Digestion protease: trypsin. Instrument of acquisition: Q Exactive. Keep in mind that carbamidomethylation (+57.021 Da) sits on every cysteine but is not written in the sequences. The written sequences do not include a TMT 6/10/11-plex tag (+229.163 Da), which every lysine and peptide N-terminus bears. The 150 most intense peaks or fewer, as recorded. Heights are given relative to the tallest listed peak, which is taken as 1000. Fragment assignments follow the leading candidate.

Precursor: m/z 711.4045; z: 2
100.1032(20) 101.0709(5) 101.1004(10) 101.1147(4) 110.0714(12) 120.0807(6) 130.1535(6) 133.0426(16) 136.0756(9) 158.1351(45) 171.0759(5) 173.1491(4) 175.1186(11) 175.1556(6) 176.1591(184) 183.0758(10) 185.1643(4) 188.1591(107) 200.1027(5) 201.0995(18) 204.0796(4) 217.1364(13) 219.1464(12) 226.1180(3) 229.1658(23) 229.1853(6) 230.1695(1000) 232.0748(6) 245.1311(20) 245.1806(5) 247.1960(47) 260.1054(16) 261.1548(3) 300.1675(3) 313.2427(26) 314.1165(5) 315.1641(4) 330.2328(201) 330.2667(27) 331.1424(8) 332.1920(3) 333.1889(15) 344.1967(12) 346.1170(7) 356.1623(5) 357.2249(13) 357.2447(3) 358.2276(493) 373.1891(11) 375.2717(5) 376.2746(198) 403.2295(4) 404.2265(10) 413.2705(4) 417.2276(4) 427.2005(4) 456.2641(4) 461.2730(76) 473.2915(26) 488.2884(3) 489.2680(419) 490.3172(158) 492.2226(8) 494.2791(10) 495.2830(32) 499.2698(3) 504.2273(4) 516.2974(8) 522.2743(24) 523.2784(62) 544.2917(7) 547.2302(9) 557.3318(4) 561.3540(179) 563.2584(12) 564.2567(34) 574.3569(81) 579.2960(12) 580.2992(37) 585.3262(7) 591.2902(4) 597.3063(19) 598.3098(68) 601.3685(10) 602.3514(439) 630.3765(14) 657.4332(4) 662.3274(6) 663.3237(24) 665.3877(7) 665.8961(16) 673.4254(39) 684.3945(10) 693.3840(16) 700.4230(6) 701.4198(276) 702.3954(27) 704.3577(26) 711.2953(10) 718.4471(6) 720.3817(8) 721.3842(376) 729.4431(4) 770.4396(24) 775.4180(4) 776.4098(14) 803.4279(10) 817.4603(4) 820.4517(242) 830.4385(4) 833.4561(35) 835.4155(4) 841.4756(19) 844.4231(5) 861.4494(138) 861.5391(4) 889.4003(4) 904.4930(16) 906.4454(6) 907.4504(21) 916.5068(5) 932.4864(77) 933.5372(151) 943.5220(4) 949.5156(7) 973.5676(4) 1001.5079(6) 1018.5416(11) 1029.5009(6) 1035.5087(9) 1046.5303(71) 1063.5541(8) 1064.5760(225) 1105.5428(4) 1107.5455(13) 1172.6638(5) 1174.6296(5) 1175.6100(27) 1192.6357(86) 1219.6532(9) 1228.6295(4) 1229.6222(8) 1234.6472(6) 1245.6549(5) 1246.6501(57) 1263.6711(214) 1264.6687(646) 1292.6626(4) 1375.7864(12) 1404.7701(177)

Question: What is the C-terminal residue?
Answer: Lysine (K)

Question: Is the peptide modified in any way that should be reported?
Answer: No modifications to list.

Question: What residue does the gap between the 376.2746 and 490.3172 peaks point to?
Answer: Gap 114.0426: asparagine (N), residue mass 114.0429.

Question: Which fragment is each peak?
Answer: 101.0709 [Imm-Q]; 133.0426 [Imm-C(cam)]; 204.0796 [internal CA-CO]; 217.1364 [internal ML-CO]; 230.1695 [intact tag]; 232.0748 [internal CA]; 245.1311 [internal ML]; 260.1054 [internal VC]; 330.2328 [a1]; 331.1424 [internal VCA]; 344.1967 [internal MLV]; 346.1170 [internal CAN]; 358.2276 [b1]; 373.1891 [internal LVC]; 376.2746 [y1]; 461.2730 [a2]; 473.2915 [y2-NH3]; 489.2680 [b2]; 490.3172 [y2]; 504.2273 [internal MLVC]; 561.3540 [y3]; 574.3569 [a3]; 585.3262 [b3-NH3]; 602.3514 [b3]; 673.4254 [a4]; 684.3945 [b4-NH3]; 701.4198 [b4]; 702.3954 [precursor-H2O 2+]; 704.3577 [y4-NH3]; 721.3842 [y4]; 803.4279 [y5-NH3]; 820.4517 [y5]; 833.4561 [a5]; 844.4231 [b5-NH3]; 861.4494 [b5]; 904.4930 [a6]; 916.5068 [y6-NH3]; 932.4864 [b6]; 933.5372 [y6]; 1029.5009 [b7-NH3]; 1046.5303 [b7]; 1064.5760 [y7]

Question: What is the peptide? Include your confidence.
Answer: QMLVCANK, 0.99

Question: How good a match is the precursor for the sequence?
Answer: By calculation the m/z is 711.4041, which means an error of +0.6 ppm.

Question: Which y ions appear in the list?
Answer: y1, y2, y3, y4, y5, y6 and y7.

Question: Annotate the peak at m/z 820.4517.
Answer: That peak, m/z 820.4517, is y5: the last 5 residues (VCANK), charge 1+.